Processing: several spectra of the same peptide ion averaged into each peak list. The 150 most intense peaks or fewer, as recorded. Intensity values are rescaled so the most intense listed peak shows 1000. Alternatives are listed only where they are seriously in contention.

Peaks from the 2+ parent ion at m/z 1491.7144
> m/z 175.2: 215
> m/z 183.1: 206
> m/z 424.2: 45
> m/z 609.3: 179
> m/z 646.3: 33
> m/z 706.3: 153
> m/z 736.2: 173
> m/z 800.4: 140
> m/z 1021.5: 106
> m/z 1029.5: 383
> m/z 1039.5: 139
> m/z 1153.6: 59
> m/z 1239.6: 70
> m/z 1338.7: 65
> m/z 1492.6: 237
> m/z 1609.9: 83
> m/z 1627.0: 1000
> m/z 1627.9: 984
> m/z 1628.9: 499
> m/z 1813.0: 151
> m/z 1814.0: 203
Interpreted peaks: 175.2 y1 +R; 1029.5 y9; 1627.0 y15; 1813.0 y17 +SV; 609.3 b6; 1609.9 y15-NH3; 706.3 b7-H2O; 1039.5 b10-H2O; 1153.6 b11-NH3; 1239.6 b12-H2O; 1338.7 b13-H2O; 1627.9 y15 M+1; 1814.0 y17 M+1
Sequences that fit:
#1 TGYTGEDGFEISVPSENAVDLAEAILER	possible

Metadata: Sampled organism(s): Zea mays. Which fragmentation method? HCD. Fragment m/z values are accurate only to about 0.5.